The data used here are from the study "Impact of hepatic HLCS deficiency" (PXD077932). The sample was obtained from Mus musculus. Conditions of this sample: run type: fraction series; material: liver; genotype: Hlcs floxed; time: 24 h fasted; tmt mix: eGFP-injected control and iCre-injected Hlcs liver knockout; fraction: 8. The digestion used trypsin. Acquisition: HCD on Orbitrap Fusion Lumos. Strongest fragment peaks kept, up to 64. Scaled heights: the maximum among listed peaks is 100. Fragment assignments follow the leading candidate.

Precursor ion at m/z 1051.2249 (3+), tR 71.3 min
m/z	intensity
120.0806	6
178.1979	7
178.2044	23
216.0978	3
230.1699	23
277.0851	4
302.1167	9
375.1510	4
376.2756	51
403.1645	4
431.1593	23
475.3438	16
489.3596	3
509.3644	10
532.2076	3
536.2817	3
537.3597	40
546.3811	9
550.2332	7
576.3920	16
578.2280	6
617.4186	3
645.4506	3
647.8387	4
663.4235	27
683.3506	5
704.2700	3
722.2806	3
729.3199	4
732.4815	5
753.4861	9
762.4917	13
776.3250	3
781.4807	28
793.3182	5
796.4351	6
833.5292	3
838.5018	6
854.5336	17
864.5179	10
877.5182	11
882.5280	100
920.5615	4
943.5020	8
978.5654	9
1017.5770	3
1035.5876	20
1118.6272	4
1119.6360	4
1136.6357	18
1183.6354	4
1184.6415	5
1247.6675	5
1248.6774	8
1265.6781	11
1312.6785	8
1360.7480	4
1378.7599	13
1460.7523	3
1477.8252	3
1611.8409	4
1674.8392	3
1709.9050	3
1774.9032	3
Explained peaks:
376.2756 y1
475.3438 y2
576.3920 y3
663.4235 y4
762.4917 y5
877.5182 y6
978.5654 y7
1035.5876 y8
1136.6357 y9
1265.6781 y10
1378.7599 y11
1477.8252 y12
537.3597 b3
781.4807 b5
882.5280 b6
1183.6354 b9
1312.6785 b10
1674.8392 b14
1017.5770 y8-H2O
1118.6272 y9-H2O
1247.6675 y10-H2O
1360.7480 y11-H2O
864.5179 b6-H2O
1119.6360 b9-CH4SO
1248.6774 b10-CH4SO
1709.9050 b15-CH4SO
509.3644 a3
753.4861 a5
854.5336 a6
216.0978 internal SGA
277.0851 internal M(+15.99)E
302.1167 internal PGM(+15.99)
375.1510 internal TGTD
403.1645 internal TPGM(+15.99)
431.1593 internal PGM(+15.99)E
578.2280 internal PGM(+15.99)EF
120.0806 imm(F)
230.1699 tag ion
1184.6415 b9 isotope
Candidates:
#1 (+229.16)-PPLPFTPGM(+15.99)EFSGAVLETGTDVSTVK(+229.16) [0.60]
#2 (+229.16)-PPLPFTP(+15.99)GMEFSGAVLETGTDVSTVK(+229.16) [0.35]
Neutral mass: 3150.653 Da